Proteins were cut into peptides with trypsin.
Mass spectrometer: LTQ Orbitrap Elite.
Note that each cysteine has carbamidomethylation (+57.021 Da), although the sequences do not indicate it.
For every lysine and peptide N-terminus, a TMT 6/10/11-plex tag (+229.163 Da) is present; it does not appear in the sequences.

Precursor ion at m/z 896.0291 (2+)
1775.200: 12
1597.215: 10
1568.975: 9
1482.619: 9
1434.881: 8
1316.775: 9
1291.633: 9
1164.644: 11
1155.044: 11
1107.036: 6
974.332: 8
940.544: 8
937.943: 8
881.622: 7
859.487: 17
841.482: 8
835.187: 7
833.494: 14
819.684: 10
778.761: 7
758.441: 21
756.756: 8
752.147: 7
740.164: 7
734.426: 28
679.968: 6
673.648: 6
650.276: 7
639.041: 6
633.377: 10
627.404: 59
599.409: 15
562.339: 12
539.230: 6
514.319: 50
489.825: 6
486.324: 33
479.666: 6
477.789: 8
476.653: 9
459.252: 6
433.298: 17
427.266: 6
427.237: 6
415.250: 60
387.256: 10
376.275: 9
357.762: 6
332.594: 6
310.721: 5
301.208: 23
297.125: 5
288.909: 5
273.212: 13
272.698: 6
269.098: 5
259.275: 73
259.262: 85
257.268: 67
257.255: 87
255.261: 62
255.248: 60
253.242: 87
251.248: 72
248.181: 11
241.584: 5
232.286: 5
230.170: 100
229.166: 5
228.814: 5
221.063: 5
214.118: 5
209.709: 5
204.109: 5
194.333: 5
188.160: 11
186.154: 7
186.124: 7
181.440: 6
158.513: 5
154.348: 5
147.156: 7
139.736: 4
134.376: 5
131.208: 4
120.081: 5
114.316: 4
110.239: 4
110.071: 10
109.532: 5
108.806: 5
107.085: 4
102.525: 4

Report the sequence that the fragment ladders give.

Precursor record: m/z 896.0291 | charge 2+ | neutral mass 1790.044 Da.

Stepping through the y ions from the C-terminus, beginning from water plus a proton (19.018):
y1 376.275: +357.257 = K(+229.16)
y2 433.298: +57.023 = G
y3 562.339: +129.041 = E
y4 633.377: +71.038 = A
y5 734.426: +101.049 = T
y6 833.494: +99.068 = V
y ion 1164.644: +331.150 = residues left unassigned
From the final y ion to the whole peptide (MH+): 626.41 = residues left unassigned

b series, N-terminal residue first, counted from a proton (1.007):
b1 301.208: +300.201 = A with the terminal +229.16
b2 415.250: +114.042 = N
b3 514.319: +99.069 = V
b4 627.404: +113.085 = L/I
b5 758.441: +131.037 = M
b6 859.487: +101.046 = T

Joining the ladders at b 859.487 and y 833.494: 99.08 = V

We match the spectrum to ANVLMTVVTAEGK, calculated mass 1790.038 Da. Note that the steps do not separate L from I.

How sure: 99%
Fragment ions:
  230.170 cleaved tag
  273.212 a1
  301.208 b1
  376.275 y1
  387.256 a2
  415.250 b2
  433.298 y2
  486.324 a3
  514.319 b3
  562.339 y3
  599.409 a4
  627.404 b4
  633.377 y4
  734.426 y5
  758.441 b5
  833.494 y6
  841.482 b6-H2O
  859.487 b6
  940.544 b7-H2O
  1164.644 y9